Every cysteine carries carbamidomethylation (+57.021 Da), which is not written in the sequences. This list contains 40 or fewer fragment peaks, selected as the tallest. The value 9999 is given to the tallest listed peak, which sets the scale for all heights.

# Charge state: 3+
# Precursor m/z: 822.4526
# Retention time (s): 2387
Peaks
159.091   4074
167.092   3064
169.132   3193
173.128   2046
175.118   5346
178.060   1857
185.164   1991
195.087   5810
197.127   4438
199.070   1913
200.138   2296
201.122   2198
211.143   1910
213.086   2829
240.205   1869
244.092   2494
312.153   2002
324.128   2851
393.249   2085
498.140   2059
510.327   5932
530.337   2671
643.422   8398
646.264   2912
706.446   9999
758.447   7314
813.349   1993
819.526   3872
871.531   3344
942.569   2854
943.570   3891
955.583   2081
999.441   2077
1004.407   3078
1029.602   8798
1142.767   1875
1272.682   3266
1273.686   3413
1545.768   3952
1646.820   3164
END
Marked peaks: 169.132 [int PV-CO] | 175.118 [y1] | 197.127 [int PV] | 200.138 [y3-NH3^2+] | 211.143 [int LP] | 240.205 [a2] | 244.092 [int EN] | 510.327 [b4] | 530.337 [y4] | 643.422 [y5] | 706.446 [b6] | 758.447 [y6] | 819.526 [b7] | 871.531 [y7] | 942.569 [y8] | 1029.602 [y9] | 1272.682 [y11] | 1273.686 [y11 iso1] | 1545.768 [y14] | 1646.820 [y15]
Candidate sequences:
  (+26.02)-KIELPVITGSENESAIDINKLR [probable, 90%]
Mods: an acetaldehyde adduct on the N-terminus; Theoretical neutral mass: 2464.3537 Da; Explained intensity: 63%; Cleavages seen: 12 of 21; Protein match: Citrate synthase (Fjoh_0367, A5FN11); Protein's organism: Flavobacterium johnsoniae

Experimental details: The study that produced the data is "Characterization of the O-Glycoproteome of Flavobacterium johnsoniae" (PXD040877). Species sampled: Flavobacterium johnsoniae UW101. Conditions of this sample: strain: UW101; material: soluble fraction; extract: SDS-PAGE gel bands, trypsin digest. The peptides result from digestion with trypsin. Acquired on Orbitrap Fusion Lumos.